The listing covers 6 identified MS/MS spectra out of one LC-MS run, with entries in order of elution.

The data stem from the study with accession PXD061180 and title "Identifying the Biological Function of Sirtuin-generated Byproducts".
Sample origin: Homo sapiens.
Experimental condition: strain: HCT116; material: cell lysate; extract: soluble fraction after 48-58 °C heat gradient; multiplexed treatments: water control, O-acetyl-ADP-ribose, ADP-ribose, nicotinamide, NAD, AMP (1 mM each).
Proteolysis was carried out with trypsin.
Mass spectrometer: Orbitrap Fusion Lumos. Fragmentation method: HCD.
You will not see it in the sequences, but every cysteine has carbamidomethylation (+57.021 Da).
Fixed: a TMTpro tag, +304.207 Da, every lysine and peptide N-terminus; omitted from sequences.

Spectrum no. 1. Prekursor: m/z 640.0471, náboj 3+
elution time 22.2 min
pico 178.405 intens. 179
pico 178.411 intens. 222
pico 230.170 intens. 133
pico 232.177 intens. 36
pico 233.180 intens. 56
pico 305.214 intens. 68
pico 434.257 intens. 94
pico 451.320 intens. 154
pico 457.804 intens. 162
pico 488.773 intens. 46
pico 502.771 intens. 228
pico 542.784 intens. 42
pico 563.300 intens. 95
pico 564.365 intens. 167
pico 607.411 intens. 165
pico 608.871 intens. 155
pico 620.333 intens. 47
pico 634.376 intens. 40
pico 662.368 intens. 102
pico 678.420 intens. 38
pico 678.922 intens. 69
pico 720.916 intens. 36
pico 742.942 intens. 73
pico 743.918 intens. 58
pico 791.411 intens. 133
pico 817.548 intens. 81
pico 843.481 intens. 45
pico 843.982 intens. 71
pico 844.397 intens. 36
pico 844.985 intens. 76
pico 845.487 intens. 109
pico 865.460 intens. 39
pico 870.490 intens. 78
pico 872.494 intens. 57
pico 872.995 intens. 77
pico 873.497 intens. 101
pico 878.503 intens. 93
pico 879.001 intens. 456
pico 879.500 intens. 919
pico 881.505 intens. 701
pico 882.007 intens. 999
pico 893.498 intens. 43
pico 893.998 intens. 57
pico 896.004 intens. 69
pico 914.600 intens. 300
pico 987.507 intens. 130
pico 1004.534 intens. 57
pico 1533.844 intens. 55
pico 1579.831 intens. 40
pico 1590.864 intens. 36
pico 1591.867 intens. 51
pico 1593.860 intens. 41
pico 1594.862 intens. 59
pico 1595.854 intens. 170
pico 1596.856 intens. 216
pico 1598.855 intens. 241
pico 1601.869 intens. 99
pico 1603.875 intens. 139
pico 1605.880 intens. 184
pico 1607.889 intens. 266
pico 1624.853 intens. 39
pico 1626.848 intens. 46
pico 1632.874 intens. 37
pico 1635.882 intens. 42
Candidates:
1. EEVEGRPPIGVK	99%
Labelled peaks:
pico 178.405 intens. 179 "none"
pico 178.411 intens. 222 "none"
pico 230.170 intens. 133 "none"
pico 232.177 intens. 36 "none"
pico 233.180 intens. 56 "none"
pico 305.214 intens. 68 "intact tag"
pico 434.257 intens. 94 "b1+"
pico 451.320 intens. 154 "y1+"
pico 457.804 intens. 162 "y6++"
pico 488.773 intens. 46 "none"
pico 502.771 intens. 228 "b6++"
pico 542.784 intens. 42 "b7-NH3++"
pico 563.300 intens. 95 "b2+"
pico 564.365 intens. 167 "y8++"
pico 607.411 intens. 165 "y3+"
pico 608.871 intens. 155 "none"
pico 620.333 intens. 47 "none"
pico 634.376 intens. 40 "parent-NH3+++"
pico 662.368 intens. 102 "b3+"
pico 678.420 intens. 38 "y10++"
pico 678.922 intens. 69 "none"
pico 720.916 intens. 36 "none"
pico 742.942 intens. 73 "y11++"
pico 743.918 intens. 58 "none"
pico 791.411 intens. 133 "b4+"
pico 817.548 intens. 81 "y5+"
pico 843.481 intens. 45 "none"
pico 843.982 intens. 71 "none"
pico 844.397 intens. 36 "none"
pico 844.985 intens. 76 "none"
pico 845.487 intens. 109 "none"
pico 865.460 intens. 39 "none"
pico 870.490 intens. 78 "none"
pico 872.494 intens. 57 "none"
pico 872.995 intens. 77 "none"
pico 873.497 intens. 101 "none"
pico 878.503 intens. 93 "none"
pico 879.001 intens. 456 "none"
pico 879.500 intens. 919 "none"
pico 881.505 intens. 701 "none"
pico 882.007 intens. 999 "none"
pico 893.498 intens. 43 "none"
pico 893.998 intens. 57 "none"
pico 896.004 intens. 69 "none"
pico 914.600 intens. 300 "y6+"
pico 987.507 intens. 130 "b6-NH3+"
pico 1004.534 intens. 57 "b6+"
pico 1533.844 intens. 55 "none"
pico 1579.831 intens. 40 "none"
pico 1590.864 intens. 36 "none"
pico 1591.867 intens. 51 "none"
pico 1593.860 intens. 41 "none"
pico 1594.862 intens. 59 "none"
pico 1595.854 intens. 170 "none"
pico 1596.856 intens. 216 "none"
pico 1598.855 intens. 241 "none"
pico 1601.869 intens. 99 "none"
pico 1603.875 intens. 139 "none"
pico 1605.880 intens. 184 "none"
pico 1607.889 intens. 266 "none"
pico 1624.853 intens. 39 "none"
pico 1626.848 intens. 46 "none"
pico 1632.874 intens. 37 "none"
pico 1635.882 intens. 42 "none"

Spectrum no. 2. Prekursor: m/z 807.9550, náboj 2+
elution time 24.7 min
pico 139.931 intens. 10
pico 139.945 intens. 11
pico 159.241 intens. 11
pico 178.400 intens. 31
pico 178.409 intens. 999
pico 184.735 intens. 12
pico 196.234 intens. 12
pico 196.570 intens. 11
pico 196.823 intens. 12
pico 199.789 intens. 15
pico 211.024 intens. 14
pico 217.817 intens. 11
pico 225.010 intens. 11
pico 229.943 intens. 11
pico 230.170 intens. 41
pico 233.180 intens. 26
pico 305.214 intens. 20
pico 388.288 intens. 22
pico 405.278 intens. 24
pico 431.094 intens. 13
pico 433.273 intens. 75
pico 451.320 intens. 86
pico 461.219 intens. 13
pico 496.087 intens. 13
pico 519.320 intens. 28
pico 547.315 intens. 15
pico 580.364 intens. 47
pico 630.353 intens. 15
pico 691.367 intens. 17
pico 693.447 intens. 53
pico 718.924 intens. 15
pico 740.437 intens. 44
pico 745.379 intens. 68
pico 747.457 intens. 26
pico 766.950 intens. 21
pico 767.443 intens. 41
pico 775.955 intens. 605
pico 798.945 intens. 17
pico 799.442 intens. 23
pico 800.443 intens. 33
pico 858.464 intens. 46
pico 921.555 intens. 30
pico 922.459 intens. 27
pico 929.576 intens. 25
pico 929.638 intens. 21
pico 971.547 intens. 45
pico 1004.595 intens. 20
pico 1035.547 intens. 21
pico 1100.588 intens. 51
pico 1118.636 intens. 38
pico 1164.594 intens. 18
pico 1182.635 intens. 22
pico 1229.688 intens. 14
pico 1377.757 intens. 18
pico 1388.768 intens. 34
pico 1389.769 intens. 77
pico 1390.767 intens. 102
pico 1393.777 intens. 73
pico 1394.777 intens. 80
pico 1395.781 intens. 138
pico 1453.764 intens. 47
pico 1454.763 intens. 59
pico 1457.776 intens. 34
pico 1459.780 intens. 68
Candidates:
1. QNM[Oxidation]DLLEK	90%
Labelled peaks:
pico 139.931 intens. 10 "none"
pico 139.945 intens. 11 "none"
pico 159.241 intens. 11 "none"
pico 178.400 intens. 31 "none"
pico 178.409 intens. 999 "none"
pico 184.735 intens. 12 "none"
pico 196.234 intens. 12 "none"
pico 196.570 intens. 11 "none"
pico 196.823 intens. 12 "none"
pico 199.789 intens. 15 "none"
pico 211.024 intens. 14 "none"
pico 217.817 intens. 11 "none"
pico 225.010 intens. 11 "none"
pico 229.943 intens. 11 "none"
pico 230.170 intens. 41 "none"
pico 233.180 intens. 26 "none"
pico 305.214 intens. 20 "intact tag"
pico 388.288 intens. 22 "none"
pico 405.278 intens. 24 "a1+"
pico 431.094 intens. 13 "none"
pico 433.273 intens. 75 "b1+"
pico 451.320 intens. 86 "y1+"
pico 461.219 intens. 13 "none"
pico 496.087 intens. 13 "none"
pico 519.320 intens. 28 "a2+"
pico 547.315 intens. 15 "b2+"
pico 580.364 intens. 47 "y2+"
pico 630.353 intens. 15 "b3-CH4SO+"
pico 691.367 intens. 17 "none"
pico 693.447 intens. 53 "y3+"
pico 718.924 intens. 15 "none"
pico 740.437 intens. 44 "none"
pico 745.379 intens. 68 "b4-CH4SO+"
pico 747.457 intens. 26 "none"
pico 766.950 intens. 21 "none"
pico 767.443 intens. 41 "none"
pico 775.955 intens. 605 "parent-CH4SO++"
pico 798.945 intens. 17 "parent-H2O++"
pico 799.442 intens. 23 "parent-NH3++"
pico 800.443 intens. 33 "none"
pico 858.464 intens. 46 "b5-CH4SO+"
pico 921.555 intens. 30 "y5+"
pico 922.459 intens. 27 "b5+"
pico 929.576 intens. 25 "none"
pico 929.638 intens. 21 "none"
pico 971.547 intens. 45 "b6-CH4SO+"
pico 1004.595 intens. 20 "y6-CH4SO+"
pico 1035.547 intens. 21 "b6+"
pico 1100.588 intens. 51 "b7-CH4SO+"
pico 1118.636 intens. 38 "y7-CH4SO+"
pico 1164.594 intens. 18 "b7+"
pico 1182.635 intens. 22 "y7+"
pico 1229.688 intens. 14 "none"
pico 1377.757 intens. 18 "none"
pico 1388.768 intens. 34 "none"
pico 1389.769 intens. 77 "none"
pico 1390.767 intens. 102 "none"
pico 1393.777 intens. 73 "none"
pico 1394.777 intens. 80 "none"
pico 1395.781 intens. 138 "none"
pico 1453.764 intens. 47 "none"
pico 1454.763 intens. 59 "none"
pico 1457.776 intens. 34 "none"
pico 1459.780 intens. 68 "none"

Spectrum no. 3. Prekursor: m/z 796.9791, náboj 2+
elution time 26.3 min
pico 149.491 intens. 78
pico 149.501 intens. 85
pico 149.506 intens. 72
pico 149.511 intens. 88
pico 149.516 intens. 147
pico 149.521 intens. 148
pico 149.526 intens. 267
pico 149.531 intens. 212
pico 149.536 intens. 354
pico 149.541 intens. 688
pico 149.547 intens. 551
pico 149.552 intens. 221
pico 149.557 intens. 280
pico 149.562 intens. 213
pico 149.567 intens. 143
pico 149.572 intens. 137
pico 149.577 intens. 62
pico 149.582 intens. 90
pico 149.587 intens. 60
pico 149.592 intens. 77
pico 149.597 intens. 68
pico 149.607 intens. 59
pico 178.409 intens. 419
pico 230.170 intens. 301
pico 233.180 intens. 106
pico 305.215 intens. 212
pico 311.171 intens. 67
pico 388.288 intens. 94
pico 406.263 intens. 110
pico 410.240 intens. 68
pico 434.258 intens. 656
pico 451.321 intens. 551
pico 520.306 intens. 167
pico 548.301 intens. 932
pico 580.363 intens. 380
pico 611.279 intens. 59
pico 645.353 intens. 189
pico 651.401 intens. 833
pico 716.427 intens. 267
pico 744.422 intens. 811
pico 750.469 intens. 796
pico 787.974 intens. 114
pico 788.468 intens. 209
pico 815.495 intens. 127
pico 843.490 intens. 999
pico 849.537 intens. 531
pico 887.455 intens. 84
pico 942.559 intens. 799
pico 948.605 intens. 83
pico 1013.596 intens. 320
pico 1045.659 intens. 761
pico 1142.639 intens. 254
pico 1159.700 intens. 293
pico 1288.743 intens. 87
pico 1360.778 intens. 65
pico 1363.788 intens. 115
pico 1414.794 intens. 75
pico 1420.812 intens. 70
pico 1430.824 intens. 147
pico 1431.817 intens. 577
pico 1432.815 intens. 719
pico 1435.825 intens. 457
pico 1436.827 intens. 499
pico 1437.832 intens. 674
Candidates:
1. ENPVVVAEK	99%
Labelled peaks:
pico 149.491 intens. 78 "none"
pico 149.501 intens. 85 "none"
pico 149.506 intens. 72 "none"
pico 149.511 intens. 88 "none"
pico 149.516 intens. 147 "none"
pico 149.521 intens. 148 "none"
pico 149.526 intens. 267 "none"
pico 149.531 intens. 212 "none"
pico 149.536 intens. 354 "none"
pico 149.541 intens. 688 "none"
pico 149.547 intens. 551 "none"
pico 149.552 intens. 221 "none"
pico 149.557 intens. 280 "none"
pico 149.562 intens. 213 "none"
pico 149.567 intens. 143 "none"
pico 149.572 intens. 137 "none"
pico 149.577 intens. 62 "none"
pico 149.582 intens. 90 "none"
pico 149.587 intens. 60 "none"
pico 149.592 intens. 77 "none"
pico 149.597 intens. 68 "none"
pico 149.607 intens. 59 "none"
pico 178.409 intens. 419 "none"
pico 230.170 intens. 301 "none"
pico 233.180 intens. 106 "none"
pico 305.215 intens. 212 "intact tag"
pico 311.171 intens. 67 "int NPV"
pico 388.288 intens. 94 "none"
pico 406.263 intens. 110 "a1+"
pico 410.240 intens. 68 "int NPVV"
pico 434.258 intens. 656 "b1+"
pico 451.321 intens. 551 "y1+"
pico 520.306 intens. 167 "a2+"
pico 548.301 intens. 932 "b2+"
pico 580.363 intens. 380 "y2+"
pico 611.279 intens. 59 "none"
pico 645.353 intens. 189 "b3+"
pico 651.401 intens. 833 "y3+"
pico 716.427 intens. 267 "a4+"
pico 744.422 intens. 811 "b4+"
pico 750.469 intens. 796 "y4+"
pico 787.974 intens. 114 "parent-H2O++"
pico 788.468 intens. 209 "parent-NH3++"
pico 815.495 intens. 127 "a5+"
pico 843.490 intens. 999 "b5+"
pico 849.537 intens. 531 "y5+"
pico 887.455 intens. 84 "none"
pico 942.559 intens. 799 "b6+"
pico 948.605 intens. 83 "y6+"
pico 1013.596 intens. 320 "b7+"
pico 1045.659 intens. 761 "y7+"
pico 1142.639 intens. 254 "b8+"
pico 1159.700 intens. 293 "y8+"
pico 1288.743 intens. 87 "none"
pico 1360.778 intens. 65 "none"
pico 1363.788 intens. 115 "none"
pico 1414.794 intens. 75 "none"
pico 1420.812 intens. 70 "none"
pico 1430.824 intens. 147 "none"
pico 1431.817 intens. 577 "none"
pico 1432.815 intens. 719 "none"
pico 1435.825 intens. 457 "none"
pico 1436.827 intens. 499 "none"
pico 1437.832 intens. 674 "none"

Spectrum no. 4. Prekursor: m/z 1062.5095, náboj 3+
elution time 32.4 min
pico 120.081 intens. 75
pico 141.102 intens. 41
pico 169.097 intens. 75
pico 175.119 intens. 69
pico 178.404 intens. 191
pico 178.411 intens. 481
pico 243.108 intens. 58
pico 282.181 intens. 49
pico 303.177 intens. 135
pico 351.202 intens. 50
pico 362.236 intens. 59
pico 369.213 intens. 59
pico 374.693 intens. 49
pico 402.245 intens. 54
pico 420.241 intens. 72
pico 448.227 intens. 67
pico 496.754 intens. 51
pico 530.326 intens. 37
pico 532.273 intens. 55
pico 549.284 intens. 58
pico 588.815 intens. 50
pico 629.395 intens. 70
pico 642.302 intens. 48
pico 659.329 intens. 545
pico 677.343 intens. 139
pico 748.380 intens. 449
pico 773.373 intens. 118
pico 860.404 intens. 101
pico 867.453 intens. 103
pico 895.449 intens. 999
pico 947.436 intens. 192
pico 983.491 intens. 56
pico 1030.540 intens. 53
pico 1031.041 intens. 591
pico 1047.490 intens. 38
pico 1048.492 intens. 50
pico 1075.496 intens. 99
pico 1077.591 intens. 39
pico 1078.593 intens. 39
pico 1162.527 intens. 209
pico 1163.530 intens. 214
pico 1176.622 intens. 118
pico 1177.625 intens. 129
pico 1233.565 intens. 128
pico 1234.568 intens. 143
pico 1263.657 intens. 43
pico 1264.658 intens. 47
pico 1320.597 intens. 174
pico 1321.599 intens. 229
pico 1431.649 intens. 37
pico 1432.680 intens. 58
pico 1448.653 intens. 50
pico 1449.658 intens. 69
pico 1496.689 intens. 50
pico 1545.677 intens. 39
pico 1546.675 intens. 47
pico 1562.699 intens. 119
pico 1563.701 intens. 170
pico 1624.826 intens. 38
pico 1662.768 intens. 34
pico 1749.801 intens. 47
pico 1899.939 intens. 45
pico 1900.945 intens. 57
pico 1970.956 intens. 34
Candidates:
1. DEQAFPALSSSSVNQSASQSSNPCVQR	99%
Labelled peaks:
pico 120.081 intens. 75 "immonium F"
pico 141.102 intens. 41 "int PA-CO"
pico 169.097 intens. 75 "int PA"
pico 175.119 intens. 69 "y1+"
pico 178.404 intens. 191 "none"
pico 178.411 intens. 481 "none"
pico 243.108 intens. 58 "int NQ"
pico 282.181 intens. 49 "int PAL"
pico 303.177 intens. 135 "y2+"
pico 351.202 intens. 50 "none"
pico 362.236 intens. 59 "none"
pico 369.213 intens. 59 "int PALS"
pico 374.693 intens. 49 "none"
pico 402.245 intens. 54 "y3+"
pico 420.241 intens. 72 "b1+"
pico 448.227 intens. 67 "none"
pico 496.754 intens. 51 "none"
pico 530.326 intens. 37 "none"
pico 532.273 intens. 55 "none"
pico 549.284 intens. 58 "b2+"
pico 588.815 intens. 50 "none"
pico 629.395 intens. 70 "none"
pico 642.302 intens. 48 "y5-NH3+"
pico 659.329 intens. 545 "y5+"
pico 677.343 intens. 139 "b3+"
pico 748.380 intens. 449 "b4+"
pico 773.373 intens. 118 "y6+"
pico 860.404 intens. 101 "y7+"
pico 867.453 intens. 103 "a5+"
pico 895.449 intens. 999 "b5+"
pico 947.436 intens. 192 "y8+"
pico 983.491 intens. 56 "none"
pico 1030.540 intens. 53 "none"
pico 1031.041 intens. 591 "none"
pico 1047.490 intens. 38 "none"
pico 1048.492 intens. 50 "none"
pico 1075.496 intens. 99 "y9+"
pico 1077.591 intens. 39 "none"
pico 1078.593 intens. 39 "none"
pico 1162.527 intens. 209 "y10+"
pico 1163.530 intens. 214 "y10+ M+1"
pico 1176.622 intens. 118 "b8+"
pico 1177.625 intens. 129 "b8+ M+1"
pico 1233.565 intens. 128 "y11+"
pico 1234.568 intens. 143 "y11+ M+1"
pico 1263.657 intens. 43 "b9+"
pico 1264.658 intens. 47 "b9+ M+1"
pico 1320.597 intens. 174 "y12+"
pico 1321.599 intens. 229 "y12+ M+1"
pico 1431.649 intens. 37 "none"
pico 1432.680 intens. 58 "none"
pico 1448.653 intens. 50 "y13+"
pico 1449.658 intens. 69 "y13+ M+1"
pico 1496.689 intens. 50 "none"
pico 1545.677 intens. 39 "y14-NH3+"
pico 1546.675 intens. 47 "y14-NH3+ M+1"
pico 1562.699 intens. 119 "y14+"
pico 1563.701 intens. 170 "y14+ M+1"
pico 1624.826 intens. 38 "none"
pico 1662.768 intens. 34 "none"
pico 1749.801 intens. 47 "none"
pico 1899.939 intens. 45 "none"
pico 1900.945 intens. 57 "none"
pico 1970.956 intens. 34 "none"

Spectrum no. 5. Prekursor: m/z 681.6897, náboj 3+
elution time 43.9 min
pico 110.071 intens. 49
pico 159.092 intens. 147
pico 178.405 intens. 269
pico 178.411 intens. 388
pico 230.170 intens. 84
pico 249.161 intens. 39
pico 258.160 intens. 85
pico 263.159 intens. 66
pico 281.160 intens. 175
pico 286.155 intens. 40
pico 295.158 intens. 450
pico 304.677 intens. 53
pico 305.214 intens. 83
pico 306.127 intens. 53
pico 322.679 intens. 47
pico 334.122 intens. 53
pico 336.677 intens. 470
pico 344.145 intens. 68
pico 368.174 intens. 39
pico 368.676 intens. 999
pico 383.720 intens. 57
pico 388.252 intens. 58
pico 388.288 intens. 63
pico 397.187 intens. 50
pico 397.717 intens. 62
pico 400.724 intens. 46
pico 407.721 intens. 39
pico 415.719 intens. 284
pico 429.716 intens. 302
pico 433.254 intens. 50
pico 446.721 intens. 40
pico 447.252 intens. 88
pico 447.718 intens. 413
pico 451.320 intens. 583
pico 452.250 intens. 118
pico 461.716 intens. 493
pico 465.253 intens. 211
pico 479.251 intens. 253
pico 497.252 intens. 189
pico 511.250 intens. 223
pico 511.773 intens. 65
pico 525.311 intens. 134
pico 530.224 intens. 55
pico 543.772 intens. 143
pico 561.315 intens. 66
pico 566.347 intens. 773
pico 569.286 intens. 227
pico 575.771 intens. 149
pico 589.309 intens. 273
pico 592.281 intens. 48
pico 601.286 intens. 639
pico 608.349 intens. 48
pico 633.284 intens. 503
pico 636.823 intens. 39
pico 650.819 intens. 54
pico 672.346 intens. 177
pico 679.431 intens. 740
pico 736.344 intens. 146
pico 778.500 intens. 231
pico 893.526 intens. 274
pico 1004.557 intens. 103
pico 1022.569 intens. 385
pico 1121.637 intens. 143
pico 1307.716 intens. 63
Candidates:
1. M[Oxidation]HM[Oxidation]WVEDVLDK	99%
Labelled peaks:
pico 110.071 intens. 49 "immonium H"
pico 159.092 intens. 147 "immonium W"
pico 178.405 intens. 269 "none"
pico 178.411 intens. 388 "none"
pico 230.170 intens. 84 "none"
pico 249.161 intens. 39 "none"
pico 258.160 intens. 85 "none"
pico 263.159 intens. 66 "none"
pico 281.160 intens. 175 "none"
pico 286.155 intens. 40 "b2-H2O++"
pico 295.158 intens. 450 "b2++"
pico 304.677 intens. 53 "none"
pico 305.214 intens. 83 "intact tag"
pico 306.127 intens. 53 "int M[Oxidation]W-CO"
pico 322.679 intens. 47 "none"
pico 334.122 intens. 53 "int M[Oxidation]W"
pico 336.677 intens. 470 "none"
pico 344.145 intens. 68 "int VED"
pico 368.174 intens. 39 "none"
pico 368.676 intens. 999 "b3++"
pico 383.720 intens. 57 "none"
pico 388.252 intens. 58 "none"
pico 388.288 intens. 63 "none"
pico 397.187 intens. 50 "none"
pico 397.717 intens. 62 "none"
pico 400.724 intens. 46 "none"
pico 407.721 intens. 39 "none"
pico 415.719 intens. 284 "none"
pico 429.716 intens. 302 "none"
pico 433.254 intens. 50 "none"
pico 446.721 intens. 40 "none"
pico 447.252 intens. 88 "none"
pico 447.718 intens. 413 "none"
pico 451.320 intens. 583 "y1+"
pico 452.250 intens. 118 "b1+"
pico 461.716 intens. 493 "b4++"
pico 465.253 intens. 211 "none"
pico 479.251 intens. 253 "none"
pico 497.252 intens. 189 "none"
pico 511.250 intens. 223 "b5++"
pico 511.773 intens. 65 "none"
pico 525.311 intens. 134 "b2-CH4SO+"
pico 530.224 intens. 55 "int WVED"
pico 543.772 intens. 143 "none"
pico 561.315 intens. 66 "none"
pico 566.347 intens. 773 "y2+"
pico 569.286 intens. 227 "none"
pico 575.771 intens. 149 "b6++"
pico 589.309 intens. 273 "b2+"
pico 592.281 intens. 48 "none"
pico 601.286 intens. 639 "none"
pico 608.349 intens. 48 "none"
pico 633.284 intens. 503 "b7++"
pico 636.823 intens. 39 "none"
pico 650.819 intens. 54 "none"
pico 672.346 intens. 177 "b3-CH4SO+"
pico 679.431 intens. 740 "y3+"
pico 736.344 intens. 146 "b3+"
pico 778.500 intens. 231 "y4+"
pico 893.526 intens. 274 "y5+"
pico 1004.557 intens. 103 "y6-H2O+"
pico 1022.569 intens. 385 "y6+"
pico 1121.637 intens. 143 "y7+"
pico 1307.716 intens. 63 "y8+"

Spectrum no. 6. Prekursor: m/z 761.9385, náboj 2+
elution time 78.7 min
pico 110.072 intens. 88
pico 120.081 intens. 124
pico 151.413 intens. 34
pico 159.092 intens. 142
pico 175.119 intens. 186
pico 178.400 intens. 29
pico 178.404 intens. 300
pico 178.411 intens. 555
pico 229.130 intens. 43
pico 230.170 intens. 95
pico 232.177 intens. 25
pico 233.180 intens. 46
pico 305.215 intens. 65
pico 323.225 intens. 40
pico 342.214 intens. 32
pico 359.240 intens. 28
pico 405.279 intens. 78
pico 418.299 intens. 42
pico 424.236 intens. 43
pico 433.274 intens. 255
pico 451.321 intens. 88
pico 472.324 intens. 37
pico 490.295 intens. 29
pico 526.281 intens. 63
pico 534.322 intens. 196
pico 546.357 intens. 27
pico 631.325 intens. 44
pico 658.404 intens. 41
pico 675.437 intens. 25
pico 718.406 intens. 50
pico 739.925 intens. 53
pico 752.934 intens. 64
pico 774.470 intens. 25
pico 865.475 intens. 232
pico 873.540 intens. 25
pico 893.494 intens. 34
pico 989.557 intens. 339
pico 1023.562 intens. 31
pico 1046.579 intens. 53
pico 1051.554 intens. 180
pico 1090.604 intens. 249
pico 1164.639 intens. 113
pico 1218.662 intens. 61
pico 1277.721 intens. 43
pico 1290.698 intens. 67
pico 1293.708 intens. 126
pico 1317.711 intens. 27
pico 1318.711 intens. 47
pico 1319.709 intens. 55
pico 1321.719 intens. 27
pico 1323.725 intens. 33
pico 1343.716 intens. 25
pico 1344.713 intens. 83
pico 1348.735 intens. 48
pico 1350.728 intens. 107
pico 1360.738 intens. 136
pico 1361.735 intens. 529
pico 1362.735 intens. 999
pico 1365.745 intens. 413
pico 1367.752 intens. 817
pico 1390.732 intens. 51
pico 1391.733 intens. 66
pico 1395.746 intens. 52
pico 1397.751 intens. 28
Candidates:
1. QTPSFWILAR	99%
Labelled peaks:
pico 110.072 intens. 88 "none"
pico 120.081 intens. 124 "immonium F"
pico 151.413 intens. 34 "none"
pico 159.092 intens. 142 "immonium W"
pico 175.119 intens. 186 "y1+"
pico 178.400 intens. 29 "none"
pico 178.404 intens. 300 "none"
pico 178.411 intens. 555 "none"
pico 229.130 intens. 43 "y2-NH3+"
pico 230.170 intens. 95 "none"
pico 232.177 intens. 25 "none"
pico 233.180 intens. 46 "none"
pico 305.215 intens. 65 "intact tag"
pico 323.225 intens. 40 "none"
pico 342.214 intens. 32 "y3-NH3+"
pico 359.240 intens. 28 "y3+"
pico 405.279 intens. 78 "a1+"
pico 418.299 intens. 42 "none"
pico 424.236 intens. 43 "none"
pico 433.274 intens. 255 "b1+"
pico 451.321 intens. 88 "none"
pico 472.324 intens. 37 "y4+"
pico 490.295 intens. 29 "none"
pico 526.281 intens. 63 "none"
pico 534.322 intens. 196 "b2+"
pico 546.357 intens. 27 "none"
pico 631.325 intens. 44 "int PSFWI"
pico 658.404 intens. 41 "y5+"
pico 675.437 intens. 25 "none"
pico 718.406 intens. 50 "b4+"
pico 739.925 intens. 53 "none"
pico 752.934 intens. 64 "parent-H2O++"
pico 774.470 intens. 25 "none"
pico 865.475 intens. 232 "b5+"
pico 873.540 intens. 25 "none"
pico 893.494 intens. 34 "none"
pico 989.557 intens. 339 "y8+"
pico 1023.562 intens. 31 "a6+"
pico 1046.579 intens. 53 "none"
pico 1051.554 intens. 180 "b6+"
pico 1090.604 intens. 249 "y9+"
pico 1164.639 intens. 113 "b7+"
pico 1218.662 intens. 61 "none"
pico 1277.721 intens. 43 "b8+"
pico 1290.698 intens. 67 "none"
pico 1293.708 intens. 126 "none"
pico 1317.711 intens. 27 "none"
pico 1318.711 intens. 47 "none"
pico 1319.709 intens. 55 "none"
pico 1321.719 intens. 27 "none"
pico 1323.725 intens. 33 "none"
pico 1343.716 intens. 25 "none"
pico 1344.713 intens. 83 "none"
pico 1348.735 intens. 48 "none"
pico 1350.728 intens. 107 "none"
pico 1360.738 intens. 136 "none"
pico 1361.735 intens. 529 "none"
pico 1362.735 intens. 999 "none"
pico 1365.745 intens. 413 "none"
pico 1367.752 intens. 817 "none"
pico 1390.732 intens. 51 "none"
pico 1391.733 intens. 66 "none"
pico 1395.746 intens. 52 "none"
pico 1397.751 intens. 28 "none"